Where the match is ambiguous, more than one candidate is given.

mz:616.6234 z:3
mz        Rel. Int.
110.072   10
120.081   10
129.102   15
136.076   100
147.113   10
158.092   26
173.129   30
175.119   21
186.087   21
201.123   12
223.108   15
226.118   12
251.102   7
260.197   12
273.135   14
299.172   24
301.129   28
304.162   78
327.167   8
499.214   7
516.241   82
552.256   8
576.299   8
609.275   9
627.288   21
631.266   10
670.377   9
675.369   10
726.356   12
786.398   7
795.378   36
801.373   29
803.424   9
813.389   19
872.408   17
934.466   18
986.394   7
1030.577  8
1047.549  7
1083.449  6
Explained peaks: y1 (175.119), y2 (304.162), y4 (516.241), y5 (631.266), y7 (801.373), y8 (872.408), b2 (301.129), b6 (627.288), b7 (726.356), b8 (813.389), y1-NH3 (158.092), y4-NH3 (499.214), b5-H2O (552.256), b6-H2O (609.275), b8-H2O (795.378), a2 (273.135), int SY-CO (223.108), int SY (251.102), int PATG (327.167), immonium H (110.072), immonium Y (136.076)
Proposed sequence: HYPATGVSYAGLDPDER
How sure: 99%
Lower-ranked matches: none in contention
Error: -0.1 ppm; Share of listed intensity explained: 70%; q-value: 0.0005; Measured neutral mass: 1846.848 Da

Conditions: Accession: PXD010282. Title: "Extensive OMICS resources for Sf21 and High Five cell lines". Organisms in this study: Spodoptera frugiperda and Trichoplusia ni. Sample details: strain: Sf21; material: cells; extract: tryptic peptides, high pH reversed-phase prefractionated; method: MaxQuant Andromeda peak list, HCD FTMS. Proteins were subjected to digestion with trypsin. Where isotope peaks gave a fragment's charge, it was converted to its singly charged m/z.